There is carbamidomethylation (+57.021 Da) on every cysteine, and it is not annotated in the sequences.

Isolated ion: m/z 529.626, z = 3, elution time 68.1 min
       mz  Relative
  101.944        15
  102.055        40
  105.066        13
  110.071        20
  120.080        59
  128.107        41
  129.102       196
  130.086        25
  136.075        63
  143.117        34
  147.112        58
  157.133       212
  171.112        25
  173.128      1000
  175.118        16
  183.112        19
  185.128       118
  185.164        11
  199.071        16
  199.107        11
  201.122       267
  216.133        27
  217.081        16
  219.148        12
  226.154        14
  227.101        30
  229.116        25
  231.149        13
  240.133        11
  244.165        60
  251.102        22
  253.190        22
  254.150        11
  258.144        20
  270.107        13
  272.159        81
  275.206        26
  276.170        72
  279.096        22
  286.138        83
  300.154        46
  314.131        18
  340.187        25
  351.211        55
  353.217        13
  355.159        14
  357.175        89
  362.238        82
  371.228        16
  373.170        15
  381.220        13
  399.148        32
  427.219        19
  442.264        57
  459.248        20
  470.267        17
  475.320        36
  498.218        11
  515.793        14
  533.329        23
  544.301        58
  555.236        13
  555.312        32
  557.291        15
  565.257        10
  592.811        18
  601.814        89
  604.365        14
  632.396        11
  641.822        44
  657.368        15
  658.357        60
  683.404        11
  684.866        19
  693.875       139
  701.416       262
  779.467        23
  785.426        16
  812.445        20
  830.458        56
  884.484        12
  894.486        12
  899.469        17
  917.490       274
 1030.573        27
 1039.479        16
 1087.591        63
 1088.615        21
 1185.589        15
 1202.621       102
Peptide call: SIALDGLSEPEISKK
ID confidence: 0.99
Calculated mass: 1585.8563 Da | Bonds covered: 13 of 14 | From protein: Ribosomal protein/NADH dehydrogenase domain-containing protein (AXG93_2167s1050, A0A176W6M3) | Position in protein: 71-85 | Species: Marchantia polymorpha
Annotated peaks: 102.055 imm E, 129.102 y1-H2O, 130.086 y1-NH3, 143.117 int. GL-CO, 147.112 y1, 157.133 int. IA-CO, 171.112 int. GL, 173.128 a2, 183.112 b2-H2O, 185.128 int. IA, 199.071 int. SE-H2O, 199.107 int. EP-CO, 201.122 b2, 216.133 int. SK, 217.081 int. SE, 227.101 int. EP, 229.116 int. LD, 240.133 int. GLS-H2O, 244.165 a3, 254.150 b3-H2O, 258.144 int. GLS, 272.159 b3, 275.206 y2, 286.138 int. LDG, 300.154 int. ALD, 314.131 int. SEP, 340.187 int. PEI, 351.211 y6^2, 357.175 int. ALDG, 362.238 y3, 373.170 int. DGLS, 427.219 int. LSEP, 459.248 y8^2, 475.320 y4, 515.793 y9^2, 544.301 y10^2, 555.312 int. PEISK, 557.291 b6, 592.811 y11-H2O^2, 601.814 y11^2, 604.365 y5, 658.357 y12^2, 683.404 y6-H2O, 684.866 y13-H2O^2, 693.875 y13^2, 701.416 y6, 812.445 y7-H2O, 830.458 y7, 917.490 y8, 1030.573 y9, 1087.591 y10, 1185.589 y11-NH3, 1202.621 y11

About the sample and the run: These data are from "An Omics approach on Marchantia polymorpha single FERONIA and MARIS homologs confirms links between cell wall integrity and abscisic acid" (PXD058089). Sample source (organism): Marchantia polymorpha. Conditions of this sample: run type: fraction series; material: thallus with rhizoids; pooled conditions: Tak-1, Tak-2, Mpfer-1, Mpmri-1; extract: strong cation exchange fractionation; fraction: SCX fraction 7. Cleavage enzyme: trypsin. Measured on Q Exactive Plus (HCD).